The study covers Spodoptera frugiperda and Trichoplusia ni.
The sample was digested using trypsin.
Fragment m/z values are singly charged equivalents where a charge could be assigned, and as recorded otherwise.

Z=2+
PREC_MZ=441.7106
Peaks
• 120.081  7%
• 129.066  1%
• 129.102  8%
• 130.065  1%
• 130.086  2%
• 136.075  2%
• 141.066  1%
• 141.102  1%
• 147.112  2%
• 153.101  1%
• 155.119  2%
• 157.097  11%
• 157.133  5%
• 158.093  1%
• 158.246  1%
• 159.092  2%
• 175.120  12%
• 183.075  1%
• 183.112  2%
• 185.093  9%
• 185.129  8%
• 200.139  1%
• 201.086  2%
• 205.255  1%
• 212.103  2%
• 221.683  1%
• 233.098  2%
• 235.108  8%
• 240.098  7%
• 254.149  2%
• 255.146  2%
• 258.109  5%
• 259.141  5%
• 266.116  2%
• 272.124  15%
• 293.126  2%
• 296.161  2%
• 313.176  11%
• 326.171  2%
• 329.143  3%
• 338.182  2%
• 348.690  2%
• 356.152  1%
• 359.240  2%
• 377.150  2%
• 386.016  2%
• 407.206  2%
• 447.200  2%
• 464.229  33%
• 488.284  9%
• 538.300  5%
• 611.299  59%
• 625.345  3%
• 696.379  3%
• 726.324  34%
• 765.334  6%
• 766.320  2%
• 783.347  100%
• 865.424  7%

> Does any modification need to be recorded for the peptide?
No modifications to list.

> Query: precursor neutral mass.
881.407 Da, found by subtracting 1.00728 from the m/z and multiplying the difference by 2.

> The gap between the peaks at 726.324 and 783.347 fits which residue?
Measured gap 57.023 versus residue mass 57.021: a match to glycine (G).

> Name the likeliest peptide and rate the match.
VGDFGMTR
Probability: 0.99
Alternatives: n/a

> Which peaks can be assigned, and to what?
120.081 (imm(F)); 129.102 (a2); 157.097 (b2); 158.093 (y1-NH3); 175.120 (y1); 233.098 (int MT); 259.141 (y2-NH3); 272.124 (b3); 407.206 (y3); 447.200 (y4-NH3); 464.229 (y4); 611.299 (y5); 726.324 (y6); 765.334 (y7-H2O); 766.320 (y7-NH3); 783.347 (y7)

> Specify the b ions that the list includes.
b2 and b3.